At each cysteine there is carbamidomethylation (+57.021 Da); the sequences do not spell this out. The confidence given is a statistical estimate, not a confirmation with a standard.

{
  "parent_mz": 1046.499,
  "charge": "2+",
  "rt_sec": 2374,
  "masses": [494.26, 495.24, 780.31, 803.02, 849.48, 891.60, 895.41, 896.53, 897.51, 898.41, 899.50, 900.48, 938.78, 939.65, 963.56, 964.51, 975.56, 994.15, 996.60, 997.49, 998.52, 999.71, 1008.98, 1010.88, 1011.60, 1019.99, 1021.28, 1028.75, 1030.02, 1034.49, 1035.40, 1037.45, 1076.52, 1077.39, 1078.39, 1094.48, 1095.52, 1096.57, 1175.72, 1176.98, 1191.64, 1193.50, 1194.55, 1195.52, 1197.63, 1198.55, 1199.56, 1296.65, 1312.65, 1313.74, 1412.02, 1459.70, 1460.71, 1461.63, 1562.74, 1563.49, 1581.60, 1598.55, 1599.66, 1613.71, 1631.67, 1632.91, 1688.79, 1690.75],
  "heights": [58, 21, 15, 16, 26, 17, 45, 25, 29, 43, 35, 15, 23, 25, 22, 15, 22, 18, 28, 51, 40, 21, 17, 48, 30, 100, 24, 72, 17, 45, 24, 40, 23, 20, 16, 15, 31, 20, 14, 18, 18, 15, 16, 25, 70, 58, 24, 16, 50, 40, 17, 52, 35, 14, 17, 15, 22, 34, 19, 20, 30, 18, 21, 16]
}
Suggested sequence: GSASTGGDFDYANELISFIK
Probability: 99%
Modifications: none | Formula: C93H138N22O33 | Monoisotopic mass: 2090.9797 Da | Matched intensity: 41% | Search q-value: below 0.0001 | Source protein: Methylenetetrahydrofolate reductase (B2M23_18520, A0AAC9QX94)
Peaks accounted for: 494.26: y4; 495.24: y4 13C; 780.31: b9; 849.48: y7; 895.41: y16^2 or b10; 963.56: y8; 964.51: y8 13C; 1034.49: y9; 1035.40: y9 13C; 1037.45: parent-H2O^2; 1197.63: y10; 1198.55: y10 13C; 1312.65: y11; 1313.74: y11 13C; 1459.70: y12; 1460.71: y12 13C; 1581.60: b16-NH3; 1598.55: b16; 1599.66: b16 13C; 1613.71: y14-H2O; 1631.67: y14; 1688.79: y15

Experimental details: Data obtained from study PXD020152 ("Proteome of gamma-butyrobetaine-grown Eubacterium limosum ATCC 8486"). The origin of the sample is Eubacterium limosum. Digested with trypsin. Analysis was carried out on Orbitrap Fusion. Expect fragment mass errors of up to 0.5 m/z.